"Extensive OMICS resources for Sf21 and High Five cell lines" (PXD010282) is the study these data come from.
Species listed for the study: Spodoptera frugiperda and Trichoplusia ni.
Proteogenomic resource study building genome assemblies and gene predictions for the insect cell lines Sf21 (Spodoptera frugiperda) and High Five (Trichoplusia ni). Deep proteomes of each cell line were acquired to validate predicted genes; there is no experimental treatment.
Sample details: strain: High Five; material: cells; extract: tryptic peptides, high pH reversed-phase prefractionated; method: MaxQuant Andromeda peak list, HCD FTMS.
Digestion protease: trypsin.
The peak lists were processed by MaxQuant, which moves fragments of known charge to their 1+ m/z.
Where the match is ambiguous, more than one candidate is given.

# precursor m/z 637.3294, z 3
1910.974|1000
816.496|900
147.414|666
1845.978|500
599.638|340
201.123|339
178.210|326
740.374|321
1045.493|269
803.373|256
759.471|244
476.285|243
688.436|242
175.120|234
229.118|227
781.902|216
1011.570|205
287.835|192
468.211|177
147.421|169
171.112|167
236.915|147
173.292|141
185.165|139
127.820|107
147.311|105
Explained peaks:
* 171.11 = b(2)
* 175.12 = y(1)
* 476.29 = y(4)
* 599.64 = y(18)+++
* 688.44 = y(6)
* 740.37 = y(15)++
* 759.47 = y(7)
* 816.50 = y(8)
Best match: IGIM[Oxidation]GHSMGGHGALVSTLR
Reliability: 0.85
Competing matches: anything else [0.15]
Elemental formula: C80H136N26O24S2
Calculated monoisotopic mass: 1908.9662 Da
Explained intensity: 34%
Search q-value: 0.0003
Taxon: Trichoplusia ni